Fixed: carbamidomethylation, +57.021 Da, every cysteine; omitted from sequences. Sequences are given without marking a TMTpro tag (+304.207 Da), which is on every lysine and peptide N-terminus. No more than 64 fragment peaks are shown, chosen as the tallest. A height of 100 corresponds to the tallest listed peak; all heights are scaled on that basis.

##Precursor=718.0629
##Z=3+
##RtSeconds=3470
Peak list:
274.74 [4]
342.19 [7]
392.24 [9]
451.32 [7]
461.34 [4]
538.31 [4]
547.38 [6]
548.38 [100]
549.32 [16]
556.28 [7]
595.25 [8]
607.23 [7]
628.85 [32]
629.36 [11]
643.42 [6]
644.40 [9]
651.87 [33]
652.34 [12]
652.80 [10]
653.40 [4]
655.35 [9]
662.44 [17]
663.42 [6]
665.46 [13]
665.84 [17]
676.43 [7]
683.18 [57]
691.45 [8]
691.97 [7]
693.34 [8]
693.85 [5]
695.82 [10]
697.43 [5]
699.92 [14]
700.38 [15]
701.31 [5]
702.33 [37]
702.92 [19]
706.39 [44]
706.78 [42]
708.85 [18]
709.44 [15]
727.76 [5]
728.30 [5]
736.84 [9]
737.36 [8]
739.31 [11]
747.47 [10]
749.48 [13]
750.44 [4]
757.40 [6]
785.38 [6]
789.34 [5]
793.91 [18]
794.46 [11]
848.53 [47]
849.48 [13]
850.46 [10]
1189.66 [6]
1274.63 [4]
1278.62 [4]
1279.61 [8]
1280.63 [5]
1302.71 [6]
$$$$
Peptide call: GVGGTATPEDITSNPK
Assignment confidence: very strong
Competing matches: none in contention
Modifications: only the fixed ones
Molecular formula: C80[13C]14H156N20[15N]4O32
Mass error: +0.0 ppm
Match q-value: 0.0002
Protein: Lipoprotein (KY5_1343c, A0A291Q3Q5)
Measured neutral mass: 2151.167 Da
Order taken from the database: G1-V2, P8-D10
Fragment assignments: y1 = 451.32, y2 = 548.38, y2^2 = 274.74, y3 = 662.44, y4 = 749.48, y11^2 = 739.31, y12^2 = 789.34, b2 = 461.34, b5 = 676.43, b6 = 747.47, b7 = 848.53, b10 = 1189.66, b11 = 1302.71, b11^2 = 651.87, b12^2 = 702.33, b12-H2O^2 = 693.34, b13-H2O^2 = 736.84, b14-H2O^2 = 793.91, a4 = 547.38, y2 13C = 549.32, y3 13C = 663.42, y4 13C = 750.44, b7 13C = 849.48

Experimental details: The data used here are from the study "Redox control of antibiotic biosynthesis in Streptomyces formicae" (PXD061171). The biological material was derived from Streptomyces formicae. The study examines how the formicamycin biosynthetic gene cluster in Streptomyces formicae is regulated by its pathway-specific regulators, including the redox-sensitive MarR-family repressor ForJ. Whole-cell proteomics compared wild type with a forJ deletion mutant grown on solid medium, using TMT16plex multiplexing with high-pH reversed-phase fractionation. Experimental condition: material: whole-cell biomass; medium: SFM agar; time: 5 days growth. Peptides were produced with trypsin as the protease. The instrument in this experiment was Orbitrap Eclipse; ions were fragmented by CID. MS2 resolution: low (0.5 m/z tolerance).